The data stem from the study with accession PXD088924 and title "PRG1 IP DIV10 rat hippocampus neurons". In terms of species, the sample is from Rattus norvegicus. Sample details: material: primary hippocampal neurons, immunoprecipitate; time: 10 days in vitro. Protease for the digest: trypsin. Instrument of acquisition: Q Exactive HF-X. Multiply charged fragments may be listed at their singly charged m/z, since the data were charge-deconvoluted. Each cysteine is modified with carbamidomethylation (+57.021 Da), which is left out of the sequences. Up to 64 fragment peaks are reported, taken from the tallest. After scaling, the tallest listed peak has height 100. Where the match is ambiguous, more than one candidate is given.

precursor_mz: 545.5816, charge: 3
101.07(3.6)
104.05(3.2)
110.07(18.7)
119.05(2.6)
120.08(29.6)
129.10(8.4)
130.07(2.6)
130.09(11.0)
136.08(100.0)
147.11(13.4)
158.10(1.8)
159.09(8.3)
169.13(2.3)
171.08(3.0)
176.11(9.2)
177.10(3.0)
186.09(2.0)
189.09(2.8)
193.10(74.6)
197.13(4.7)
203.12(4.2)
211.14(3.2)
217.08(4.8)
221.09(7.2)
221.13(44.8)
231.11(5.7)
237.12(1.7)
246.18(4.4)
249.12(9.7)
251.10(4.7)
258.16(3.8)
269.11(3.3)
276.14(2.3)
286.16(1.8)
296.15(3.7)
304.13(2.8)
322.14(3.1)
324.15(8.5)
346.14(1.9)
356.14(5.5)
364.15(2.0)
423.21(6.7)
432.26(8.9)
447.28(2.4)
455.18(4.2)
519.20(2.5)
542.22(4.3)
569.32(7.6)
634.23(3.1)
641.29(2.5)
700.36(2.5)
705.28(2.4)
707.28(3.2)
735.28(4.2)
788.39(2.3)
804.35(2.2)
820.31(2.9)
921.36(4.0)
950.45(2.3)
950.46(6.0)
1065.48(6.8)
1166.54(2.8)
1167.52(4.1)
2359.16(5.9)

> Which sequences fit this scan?
GYTFTDYAM(ox)HWVK 0.99

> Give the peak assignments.
imm M (104.05), imm H (110.07), imm F (120.08), y1-H2O (129.10), y1-NH3 (130.09), imm Y (136.08), y1 (147.11), imm W (159.09), internal-TD-CO (189.09), a2 (193.10), internal-TD (217.08), b2 (221.09), internal-TF-CO (221.13), internal-TF-H2O (231.11), y2 (246.18), internal-TF (249.12), internal-WV-CO (258.16), internal-WV (286.16), internal-HW-CO (296.15), b3-H2O (304.13), b3 (322.14), internal-HW (324.15), internal-FTD-H2O (346.14), internal-AM(ox)H (356.14), internal-FTD (364.15), y3 (432.26), internal-YAM(ox)H (519.20), internal-AM(ox)HW (542.22), y4 (569.32), y7 (950.46), y8 (1065.48), y9 (1166.54)

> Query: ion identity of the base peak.
The peak at m/z 136.08 is imm Y: the immonium ion of tyrosine.

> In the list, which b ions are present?
b2 and b3.

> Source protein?
Ig-like domain-containing protein (ENSRNOG00000062657, A0A8I6G1P7), residues 61 to 73 (other genes whose proteins hold it: 3).